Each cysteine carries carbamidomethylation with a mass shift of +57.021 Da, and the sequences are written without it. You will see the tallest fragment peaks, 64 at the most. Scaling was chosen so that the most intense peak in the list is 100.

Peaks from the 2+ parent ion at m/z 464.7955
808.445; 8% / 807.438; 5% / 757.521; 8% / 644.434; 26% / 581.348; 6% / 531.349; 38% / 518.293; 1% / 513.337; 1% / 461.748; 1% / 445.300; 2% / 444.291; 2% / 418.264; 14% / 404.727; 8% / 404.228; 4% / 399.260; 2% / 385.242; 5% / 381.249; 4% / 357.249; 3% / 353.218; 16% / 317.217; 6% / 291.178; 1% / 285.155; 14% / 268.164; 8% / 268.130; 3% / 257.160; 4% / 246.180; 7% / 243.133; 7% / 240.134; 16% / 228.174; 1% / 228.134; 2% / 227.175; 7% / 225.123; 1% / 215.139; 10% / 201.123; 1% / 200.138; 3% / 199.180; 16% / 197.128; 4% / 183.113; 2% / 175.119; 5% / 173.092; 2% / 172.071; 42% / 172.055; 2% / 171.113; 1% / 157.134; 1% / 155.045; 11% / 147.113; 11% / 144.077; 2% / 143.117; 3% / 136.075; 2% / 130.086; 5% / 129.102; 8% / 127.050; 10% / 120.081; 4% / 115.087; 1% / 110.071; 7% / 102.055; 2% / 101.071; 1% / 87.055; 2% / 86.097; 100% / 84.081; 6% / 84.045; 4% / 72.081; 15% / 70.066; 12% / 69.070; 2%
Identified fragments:
- 86.097: imm(L/I)
- 172.071: b2+
- 531.349: y5+
- 644.434: y6+
- 199.180: int LL-CO
- 72.081: imm(V)
- 418.264: y4+
- 285.155: b3+
- 147.113: y1+
- 155.045: b2-NH3+
- 215.139: int LT
- 129.102: y1-H2O+
- 757.521: y7+
- 246.180: y2+
- 227.175: int LL
- 317.217: y3+
- 84.081: imm(K-NH3)
- 385.242: int LTAV
- 130.086: y1-NH3+
- 197.128: int LT-H2O
- 257.160: a3+
- 143.117: int AV-CO
- 200.138: int NL-CO
- 268.130: b3-NH3+
- 87.055: imm(N)
- 399.260: int LLTA
- 144.077: a2+
- 228.134: int NL
- 173.092: int TA
- 513.337: y5-H2O+
- 201.123: y4-NH3++
- 171.113: int AV
Hits:
1) GNLLLTAVK (secure, 99%)
Mods: none | Molecular formula: C42H77N11O12 | Theoretical neutral mass: 927.5753 Da | Bonds covered: 7 of 8 | Protein match: Dipeptidyl aminopeptidase/acylaminoacyl-peptidase (RAM_31305, A0A9R0P1X9) | Position in protein: 19-27 | Organism: Amycolatopsis mediterranei | Neutral mass: 927.576 Da

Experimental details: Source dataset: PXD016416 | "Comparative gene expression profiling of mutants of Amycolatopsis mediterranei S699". Species of origin: Amycolatopsis mediterranei S699. The sample: material: cells. The proteins were cleaved with trypsin. The measurements were made on Q Exactive.